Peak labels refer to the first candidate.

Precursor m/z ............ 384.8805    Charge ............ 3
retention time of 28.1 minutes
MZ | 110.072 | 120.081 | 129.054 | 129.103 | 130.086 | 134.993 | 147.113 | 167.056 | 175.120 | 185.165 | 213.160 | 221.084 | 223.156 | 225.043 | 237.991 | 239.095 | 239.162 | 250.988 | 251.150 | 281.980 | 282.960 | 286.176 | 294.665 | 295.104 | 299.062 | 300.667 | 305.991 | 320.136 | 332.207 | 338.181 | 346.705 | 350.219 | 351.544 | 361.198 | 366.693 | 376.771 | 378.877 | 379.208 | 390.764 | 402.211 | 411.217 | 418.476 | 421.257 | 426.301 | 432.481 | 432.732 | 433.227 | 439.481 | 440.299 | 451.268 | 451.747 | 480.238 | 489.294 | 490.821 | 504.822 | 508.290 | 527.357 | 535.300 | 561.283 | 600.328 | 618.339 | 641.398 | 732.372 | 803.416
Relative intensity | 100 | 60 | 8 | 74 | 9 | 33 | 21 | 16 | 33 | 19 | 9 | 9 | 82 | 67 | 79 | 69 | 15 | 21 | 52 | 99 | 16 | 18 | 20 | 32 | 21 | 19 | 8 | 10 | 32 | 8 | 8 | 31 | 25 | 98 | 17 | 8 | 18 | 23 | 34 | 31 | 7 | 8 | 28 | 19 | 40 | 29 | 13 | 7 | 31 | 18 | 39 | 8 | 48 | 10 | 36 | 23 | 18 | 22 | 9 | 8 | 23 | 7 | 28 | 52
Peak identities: 175.12 = y(1) | 361.20 = y(2) | 489.29 = y(3) | 618.34 = y(4) | 732.37 = y(5) | 366.69 = y(5)++ | 803.42 = y(6) | 402.21 = y(6)++ | 451.75 = y(7)++ | 508.29 = y(8)++ | 251.15 = b(2) | 350.22 = b(3) | 421.26 = b(4) | 535.30 = b(5) | 600.33 = y(4)-H2O | 300.67 = y(4)-H2O++ | 332.21 = b(3)-H2O | 223.16 = a(2) | 378.88 = parent-H2O+++ | 379.21 = parent-NH3+++ | 185.17 = int. IV-CO | 213.16 = int. IV | 110.07 = imm. H
What it could be: {"HIVANEKWR": "secure, 99%"}
Modifications: none; Chemical formula: C52H81N17O13; Monoisotopic mass: 1151.6200 Da; Matched intensity: 44%; From protein: Fanconi anemia core complex-associated protein 24 (FAAP24, Q9BTP7); Position in protein: 18-26

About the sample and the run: Species sampled: Homo sapiens. Frag. method: HCD.